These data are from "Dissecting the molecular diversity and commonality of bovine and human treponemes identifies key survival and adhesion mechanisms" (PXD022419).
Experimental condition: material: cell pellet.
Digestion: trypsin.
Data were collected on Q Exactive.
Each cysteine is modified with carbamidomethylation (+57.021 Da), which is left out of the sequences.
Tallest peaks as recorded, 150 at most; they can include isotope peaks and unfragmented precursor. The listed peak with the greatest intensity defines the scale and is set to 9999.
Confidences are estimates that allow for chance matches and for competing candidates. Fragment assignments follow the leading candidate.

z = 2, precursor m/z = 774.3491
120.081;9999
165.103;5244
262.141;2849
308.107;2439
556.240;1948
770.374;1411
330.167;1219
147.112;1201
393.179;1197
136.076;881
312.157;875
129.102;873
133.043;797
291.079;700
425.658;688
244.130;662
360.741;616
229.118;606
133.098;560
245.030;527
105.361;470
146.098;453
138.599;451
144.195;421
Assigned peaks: F immonium 120.081; y1-H2O+ 129.102; C(cam) immonium 133.043; Y immonium 136.076; y1+ 147.112; int(ID) 229.118; y2-H2O+ 244.130; y2+ 262.141; b2+ 308.107; int(IDT-H2O) 312.157; int(IDT) 330.167; y3+ 393.179; y4+ 556.240; y6+ 770.374
Peptide call: FCNQIDTIYMDK, 0.99
Formula: C67H102N16O22S2
Monoisotopic mass: 1546.6796 Da
Bonds covered: 6 of 11
From protein: Lipoprotein (HMPREF9195_00441, A0AA87TFQ0)
Location: 65-76
Precursor neutral mass: 1546.684 Da